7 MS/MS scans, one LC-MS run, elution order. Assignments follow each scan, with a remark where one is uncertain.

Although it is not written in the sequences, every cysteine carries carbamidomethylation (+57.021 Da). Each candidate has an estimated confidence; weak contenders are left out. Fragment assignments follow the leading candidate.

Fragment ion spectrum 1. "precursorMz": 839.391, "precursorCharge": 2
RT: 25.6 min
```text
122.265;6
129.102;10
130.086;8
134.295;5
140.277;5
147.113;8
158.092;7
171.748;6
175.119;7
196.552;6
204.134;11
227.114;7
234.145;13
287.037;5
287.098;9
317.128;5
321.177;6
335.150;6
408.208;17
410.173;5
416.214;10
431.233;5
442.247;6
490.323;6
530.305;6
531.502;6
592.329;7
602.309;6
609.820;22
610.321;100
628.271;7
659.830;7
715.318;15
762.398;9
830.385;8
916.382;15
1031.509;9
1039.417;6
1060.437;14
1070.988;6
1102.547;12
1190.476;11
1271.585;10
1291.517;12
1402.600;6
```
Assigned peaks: [(147.113, "y(1)"), (234.145, "y(2)"), (321.177, "y(3)"), (408.208, "y(4)"), (762.398, "y(8)"), (916.382, "b(8)"), (1060.437, "b(10)"), (129.102, "y(1)-18"), (130.086, "y(1)-17"), (227.114, "b(2)-17"), (830.385, "prec-18(2+)")]
Best candidate: SRPAEEMDSGPISSSK (fairly high)

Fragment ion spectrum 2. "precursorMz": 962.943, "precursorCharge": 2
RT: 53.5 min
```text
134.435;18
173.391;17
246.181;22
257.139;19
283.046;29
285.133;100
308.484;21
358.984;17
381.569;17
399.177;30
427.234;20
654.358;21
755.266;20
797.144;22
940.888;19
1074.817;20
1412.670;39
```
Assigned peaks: [(246.181, "y(2)"), (1412.670, "y(12)"), (285.133, "b(2)"), (399.177, "b(3)"), (257.139, "a(2)")]
Best candidate: FHNNPQQSYSAEFEVK (fairly high)

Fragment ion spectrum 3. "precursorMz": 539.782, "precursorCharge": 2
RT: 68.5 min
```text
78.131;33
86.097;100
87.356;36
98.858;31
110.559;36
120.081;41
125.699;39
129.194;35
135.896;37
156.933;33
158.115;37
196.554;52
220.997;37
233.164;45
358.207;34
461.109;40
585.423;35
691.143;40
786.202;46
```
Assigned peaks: [(358.207, "b(3)"), (233.164, "a(2)"), (86.097, "imm(L/I)"), (120.081, "imm(F)")]
Best candidate: IFPESFPNK (low)

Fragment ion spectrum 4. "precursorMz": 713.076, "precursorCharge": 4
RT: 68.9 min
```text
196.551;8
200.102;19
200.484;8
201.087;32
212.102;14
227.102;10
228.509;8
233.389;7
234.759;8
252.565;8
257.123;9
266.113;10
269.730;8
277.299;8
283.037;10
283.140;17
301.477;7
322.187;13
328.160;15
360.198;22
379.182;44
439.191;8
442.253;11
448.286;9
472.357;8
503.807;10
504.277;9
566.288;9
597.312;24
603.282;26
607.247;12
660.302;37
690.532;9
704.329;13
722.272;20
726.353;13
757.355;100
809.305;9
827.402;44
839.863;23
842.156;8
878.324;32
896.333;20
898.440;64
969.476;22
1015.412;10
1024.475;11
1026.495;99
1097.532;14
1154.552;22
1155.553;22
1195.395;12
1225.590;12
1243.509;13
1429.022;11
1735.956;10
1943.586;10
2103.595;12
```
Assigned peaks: [(360.198, "y(3)"), (603.282, "y(6)"), (660.302, "y(7)"), (757.355, "y(8)"), (379.182, "y(8)(2+)"), (607.247, "b(5)"), (722.272, "b(6)"), (809.305, "b(7)"), (896.333, "b(8)"), (1154.552, "y(12)-18"), (878.324, "b(8)-18"), (212.102, "int(PGG)"), (283.140, "int(QPG)"), (1155.553, "y(12)-18 M+1")]
Best candidate: GRYDDDSSFAQLNAHLSSQPGGADANR (fairly high)
Probably mixed in: AEAGAGAATEFQFR (2+), giving b(2) 201.087, y(2) 322.187, y(4) 597.312, y(5) 726.353, y(6) 827.402, y(7) 898.440, y(8) 969.476, y(9) 1026.495, y(10) 1097.532, y(12) 1225.590

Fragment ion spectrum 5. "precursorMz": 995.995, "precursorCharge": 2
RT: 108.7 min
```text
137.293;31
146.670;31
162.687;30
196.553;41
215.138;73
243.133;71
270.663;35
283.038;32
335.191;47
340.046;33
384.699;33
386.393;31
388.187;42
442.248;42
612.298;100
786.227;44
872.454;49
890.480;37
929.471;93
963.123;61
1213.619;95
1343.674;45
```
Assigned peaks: [(335.191, "y(3)"), (612.298, "y(5)"), (872.454, "y(7)"), (929.471, "y(8)"), (1213.619, "y(11)"), (243.133, "b(2)"), (388.187, "b(3)-18"), (215.138, "a(2)")]
Best candidate: ELYAATEGNIGFINYTSK (fairly high)

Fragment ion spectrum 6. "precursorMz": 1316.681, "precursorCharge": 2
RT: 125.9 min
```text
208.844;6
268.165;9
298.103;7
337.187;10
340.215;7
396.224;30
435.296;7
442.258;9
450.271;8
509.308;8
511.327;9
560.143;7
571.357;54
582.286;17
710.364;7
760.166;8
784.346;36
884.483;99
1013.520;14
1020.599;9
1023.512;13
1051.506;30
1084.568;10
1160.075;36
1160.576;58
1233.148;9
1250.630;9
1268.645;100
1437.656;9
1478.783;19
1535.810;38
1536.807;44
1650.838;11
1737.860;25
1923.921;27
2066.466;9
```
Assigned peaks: [(571.357, "y(5)"), (884.483, "y(8)"), (1013.520, "y(9)"), (1084.568, "y(10)"), (1268.645, "y(12)"), (1478.783, "y(14)"), (1535.810, "y(15)"), (1650.838, "y(16)"), (1737.860, "y(17)"), (1923.921, "y(19)"), (1160.075, "y(23)(2+)"), (1250.630, "y(12)-18"), (450.271, "b(5)-18"), (268.165, "int(IPG)"), (396.224, "int(PGLQ)"), (582.286, "int(PGLQGE)"), (1160.576, "y(23)(2+) M+1"), (1536.807, "y(15) M+1")]
Best candidate: LSIPGLQGESDGPLPSAEPSEPSLVR (fairly high)

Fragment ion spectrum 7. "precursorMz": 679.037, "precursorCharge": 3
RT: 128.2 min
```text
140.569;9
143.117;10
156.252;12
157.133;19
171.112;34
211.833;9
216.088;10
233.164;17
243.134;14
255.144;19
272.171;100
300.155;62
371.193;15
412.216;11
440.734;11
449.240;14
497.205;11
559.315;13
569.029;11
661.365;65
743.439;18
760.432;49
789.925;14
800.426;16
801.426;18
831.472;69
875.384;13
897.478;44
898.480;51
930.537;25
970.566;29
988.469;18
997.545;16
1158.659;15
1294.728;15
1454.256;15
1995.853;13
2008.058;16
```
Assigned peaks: [(272.171, "y(2)"), (661.365, "y(5)"), (760.432, "y(6)"), (831.472, "y(7)"), (930.537, "y(8)"), (1294.728, "y(11)"), (171.112, "b(2)"), (300.155, "b(3)"), (255.144, "y(2)-17"), (143.117, "a(2)"), (243.134, "int(EI)"), (371.193, "int(GEIA)")]
Best candidate: LGEIAEQHNLVAVFLEPR (fairly high)

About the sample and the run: Sampled organism(s): Sparus aurata. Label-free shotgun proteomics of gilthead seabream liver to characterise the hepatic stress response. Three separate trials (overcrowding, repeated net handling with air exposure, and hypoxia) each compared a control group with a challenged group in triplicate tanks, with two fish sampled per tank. Sample conditions: material: liver; trial: overcrowding; time: 54 days. Peptides were generated by digestion with trypsin. Run on Q Exactive.